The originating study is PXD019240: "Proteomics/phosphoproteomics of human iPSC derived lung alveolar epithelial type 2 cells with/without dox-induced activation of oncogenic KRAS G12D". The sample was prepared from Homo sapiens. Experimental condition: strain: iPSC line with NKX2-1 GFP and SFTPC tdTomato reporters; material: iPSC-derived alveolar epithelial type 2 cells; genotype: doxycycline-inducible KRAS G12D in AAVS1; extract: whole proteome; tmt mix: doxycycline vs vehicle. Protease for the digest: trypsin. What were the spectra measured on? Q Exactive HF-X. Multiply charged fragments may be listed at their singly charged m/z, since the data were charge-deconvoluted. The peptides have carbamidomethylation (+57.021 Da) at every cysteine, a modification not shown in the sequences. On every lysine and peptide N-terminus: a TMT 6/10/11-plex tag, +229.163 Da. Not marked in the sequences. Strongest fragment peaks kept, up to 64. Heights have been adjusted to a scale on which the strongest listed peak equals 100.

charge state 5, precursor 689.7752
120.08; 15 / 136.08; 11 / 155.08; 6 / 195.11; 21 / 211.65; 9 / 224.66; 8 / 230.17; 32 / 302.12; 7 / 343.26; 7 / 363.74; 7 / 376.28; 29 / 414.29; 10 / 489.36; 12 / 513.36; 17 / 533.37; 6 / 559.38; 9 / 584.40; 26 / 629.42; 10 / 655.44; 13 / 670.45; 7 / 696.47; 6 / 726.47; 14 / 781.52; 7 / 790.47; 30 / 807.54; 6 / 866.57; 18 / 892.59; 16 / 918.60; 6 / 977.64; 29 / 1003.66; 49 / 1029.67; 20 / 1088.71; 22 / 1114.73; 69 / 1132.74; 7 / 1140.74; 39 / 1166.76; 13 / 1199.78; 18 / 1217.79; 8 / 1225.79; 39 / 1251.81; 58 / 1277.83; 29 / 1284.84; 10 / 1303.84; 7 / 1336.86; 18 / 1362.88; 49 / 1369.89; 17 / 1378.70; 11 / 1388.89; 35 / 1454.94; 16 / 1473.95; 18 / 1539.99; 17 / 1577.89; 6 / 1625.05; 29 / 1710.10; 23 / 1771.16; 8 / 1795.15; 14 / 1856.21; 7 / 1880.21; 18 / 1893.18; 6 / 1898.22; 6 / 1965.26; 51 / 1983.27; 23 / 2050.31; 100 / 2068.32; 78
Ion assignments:
m/z 230.17: intact tag
m/z 790.47: y5+
m/z 376.28: y1+
m/z 584.40: b4+
m/z 513.36: b3+
m/z 120.08: imm. F
m/z 726.47: y5-CH4SO+
m/z 655.44: b5+
m/z 489.36: y2+
m/z 136.08: imm. Y
m/z 414.29: b2+
m/z 629.42: y4-CH4SO+
m/z 343.26: b1+
m/z 1577.89: b10+
Likeliest peptide: IAVAAQNCYKVTN[+0.9840]GAFTGEISPGM[+15.9949]IK [weak, 55%]; or IAVAAQNCYKVTN[+0.9840]GAFTGEISP[+15.9949]GMIK [very weak, 20%]
Too few site-determining ions to place the modification firmly.